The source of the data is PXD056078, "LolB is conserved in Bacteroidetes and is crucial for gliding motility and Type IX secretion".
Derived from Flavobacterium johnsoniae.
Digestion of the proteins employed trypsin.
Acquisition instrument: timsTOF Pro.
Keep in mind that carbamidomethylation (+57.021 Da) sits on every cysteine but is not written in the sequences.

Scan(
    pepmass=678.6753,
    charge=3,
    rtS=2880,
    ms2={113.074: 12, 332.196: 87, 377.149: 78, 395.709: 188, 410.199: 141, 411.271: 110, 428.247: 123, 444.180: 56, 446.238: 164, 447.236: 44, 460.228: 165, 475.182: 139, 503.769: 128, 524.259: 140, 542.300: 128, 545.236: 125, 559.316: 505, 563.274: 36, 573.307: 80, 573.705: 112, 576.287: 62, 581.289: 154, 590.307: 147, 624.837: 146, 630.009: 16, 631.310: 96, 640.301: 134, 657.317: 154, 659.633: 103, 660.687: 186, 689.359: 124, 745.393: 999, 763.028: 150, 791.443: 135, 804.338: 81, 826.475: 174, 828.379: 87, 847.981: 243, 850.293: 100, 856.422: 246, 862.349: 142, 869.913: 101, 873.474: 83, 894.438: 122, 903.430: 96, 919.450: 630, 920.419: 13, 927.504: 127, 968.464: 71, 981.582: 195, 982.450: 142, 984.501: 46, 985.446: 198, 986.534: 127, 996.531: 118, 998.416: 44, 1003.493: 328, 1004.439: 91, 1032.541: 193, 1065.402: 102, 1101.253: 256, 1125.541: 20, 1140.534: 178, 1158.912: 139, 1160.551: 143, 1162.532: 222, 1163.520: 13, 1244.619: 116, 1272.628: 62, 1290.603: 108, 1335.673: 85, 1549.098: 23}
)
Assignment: LKADNFTEIEQWLNGQK 90%
PTMs: none | Error: -8.7 ppm | Intensity explained: 38% | Backbone bonds with an ion: 11 of 16 | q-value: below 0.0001
Explained peaks:
  332.196 y_3
  395.709 b_7(2+)
  428.247 b_4
  446.238 y_4
  460.228 b_8(2+)
  542.300 b_5
  559.316 y_5
  581.289 b_10(2+)
  689.359 b_6
  745.393 y_6
  856.422 y_7-NH3
  873.474 y_7
  919.450 b_8
  984.501 y_8-H2O
  1032.541 b_9
  1244.619 y_10
  1272.628 b_11-NH3